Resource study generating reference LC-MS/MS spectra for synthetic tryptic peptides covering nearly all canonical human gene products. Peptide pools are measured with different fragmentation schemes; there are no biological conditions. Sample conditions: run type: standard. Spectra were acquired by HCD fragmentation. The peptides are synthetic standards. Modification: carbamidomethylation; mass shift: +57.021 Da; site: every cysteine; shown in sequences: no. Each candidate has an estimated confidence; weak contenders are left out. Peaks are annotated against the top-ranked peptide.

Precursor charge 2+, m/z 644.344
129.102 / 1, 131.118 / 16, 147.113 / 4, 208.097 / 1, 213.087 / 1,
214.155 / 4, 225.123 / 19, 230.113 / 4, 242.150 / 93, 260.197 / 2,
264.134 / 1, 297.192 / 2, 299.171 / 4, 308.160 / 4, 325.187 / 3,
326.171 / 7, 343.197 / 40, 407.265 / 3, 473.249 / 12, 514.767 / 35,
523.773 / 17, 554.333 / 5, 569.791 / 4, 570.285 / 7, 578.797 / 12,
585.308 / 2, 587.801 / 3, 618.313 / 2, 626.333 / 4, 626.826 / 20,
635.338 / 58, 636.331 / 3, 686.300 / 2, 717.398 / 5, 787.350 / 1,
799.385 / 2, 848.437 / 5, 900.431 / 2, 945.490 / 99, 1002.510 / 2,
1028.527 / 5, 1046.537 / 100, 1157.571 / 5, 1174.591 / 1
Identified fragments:
y1	147.113
y2	260.197
y3	407.265
y4	554.333
y5	717.398
y6	848.437
y7	945.490
y7^2+	473.249
y8	1046.537
y8^2+	523.773
y9	1174.591
y9^2+	587.801
b2	242.150
b3	343.197
y1-18	129.102
y8-18	1028.527
y8-18^2+	514.767
y9-17	1157.571
y9-18^2+	578.797
b2-17	225.123
b3-18	325.187
b3-17	326.171
a2	214.155
parent-18^2+	635.338
internal-QT	230.113
internal-PMYFF	686.300
internal-PMYFFL	799.385
Peptide candidates:
#1 LQTPMYFFLK 0.99
Molecular formula: C64H94N12O14S; Calculated monoisotopic mass: 1286.6733 Da; Matched intensity: 88%; Neutral mass: 1286.673 Da; Order not fixed by the main ion series: none